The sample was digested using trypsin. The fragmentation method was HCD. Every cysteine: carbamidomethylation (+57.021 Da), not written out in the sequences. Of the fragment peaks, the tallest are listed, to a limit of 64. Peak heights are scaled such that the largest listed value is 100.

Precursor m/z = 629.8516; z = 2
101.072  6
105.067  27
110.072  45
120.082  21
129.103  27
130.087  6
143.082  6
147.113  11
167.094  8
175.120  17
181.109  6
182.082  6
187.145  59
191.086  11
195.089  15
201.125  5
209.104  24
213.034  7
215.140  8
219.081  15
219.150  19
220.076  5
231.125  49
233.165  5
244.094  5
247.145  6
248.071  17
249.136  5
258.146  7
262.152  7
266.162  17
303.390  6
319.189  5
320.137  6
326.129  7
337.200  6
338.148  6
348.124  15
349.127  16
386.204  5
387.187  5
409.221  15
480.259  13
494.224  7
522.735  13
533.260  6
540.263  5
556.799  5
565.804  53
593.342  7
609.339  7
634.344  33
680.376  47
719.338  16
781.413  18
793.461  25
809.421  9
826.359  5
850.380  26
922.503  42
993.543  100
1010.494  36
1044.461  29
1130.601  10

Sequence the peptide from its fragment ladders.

The precursor ion at m/z 629.8516 carries charge 2+, so its neutral mass is 1257.689 Da.

y series, read from the C-terminus, beginning at water plus a proton (19.018):
y1 175.120: +156.102 = R
y ion 609.339: +434.219 = an unassigned stretch
y ion 680.376: +71.037 = A
y ion 793.461: +113.085 = L/I
y ion 922.503: +129.042 = E
y ion 993.543: +71.040 = A
y ion 1130.601: +137.058 = H
Remainder from the last y ion to MH+: 128.09 = K

b series, read from the N-terminus, starting from a proton (1.007):
b2 266.162: +265.155 = a gap consistent with H + K
b3 337.200: +71.038 = A

That gives KHAELA(434.219 Da)R; these steps do not settle the rest. L stands for leucine or isoleucine, which have the same mass.

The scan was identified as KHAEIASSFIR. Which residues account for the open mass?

434.219: SSFI, 434.217 by calculation
The whole peptide comes to 1257.683 Da, against 1257.689 measured.

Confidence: 99%
Interpreted peaks:
* 993.543 = y(9)
* 565.804 = y(10)(2+)
* 680.376 = y(6)
* 110.072 = imm H
* 922.503 = y(8)
* 793.461 = y(7)
* 120.082 = imm F
* 175.120 = y(1)
* 266.162 = b(2)
* 1130.601 = y(10)
* 609.339 = y(5)
* 337.200 = b(3)
* 320.137 = int(HAE-H2O)
* 338.148 = int(HAE)
* 249.136 = b(2)-NH3
* 319.189 = b(3)-H2O
* 556.799 = y(10)-H2O(2+)
Further peaks fit a co-eluting peptide: TIGHMWEQEK, charge 2, m/z 629.81; its peaks: y(1) 147.113, b(2) 215.140, b(4) 409.221, y(4) 533.260, b(5) 540.263, y(5) 719.338, y(6) 850.380, y(8) 1044.461